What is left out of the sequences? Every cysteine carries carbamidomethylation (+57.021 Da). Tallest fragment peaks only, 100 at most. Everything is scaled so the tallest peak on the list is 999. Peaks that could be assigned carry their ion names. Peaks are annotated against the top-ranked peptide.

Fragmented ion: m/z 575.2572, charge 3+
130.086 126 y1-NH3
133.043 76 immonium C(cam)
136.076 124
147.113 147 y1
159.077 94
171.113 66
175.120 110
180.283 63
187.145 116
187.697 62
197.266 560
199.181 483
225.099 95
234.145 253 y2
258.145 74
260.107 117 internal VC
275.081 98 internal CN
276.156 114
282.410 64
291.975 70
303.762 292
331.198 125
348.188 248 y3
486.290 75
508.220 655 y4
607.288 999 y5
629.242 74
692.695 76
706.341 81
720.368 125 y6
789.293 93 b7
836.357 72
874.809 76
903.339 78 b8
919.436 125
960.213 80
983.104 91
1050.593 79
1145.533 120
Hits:
#1 FNM(ox)HGDANTIVCNSK, 99%
Elemental formula: C70H110N22O25S2 | Error: +2.5 ppm | Cleavages seen: 8 of 14 | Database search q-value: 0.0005 | Observed mass: 1722.750 Da | Residues the ladder does not order: F1-A7

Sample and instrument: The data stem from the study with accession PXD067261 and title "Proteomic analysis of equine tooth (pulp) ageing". The sample derives from Equus caballus. Sample details: material: dental pulp of cheek tooth; extract: guanidine hydrochloride extract. Protein cleavage by trypsin. Instrument for these spectra: Q Exactive HF.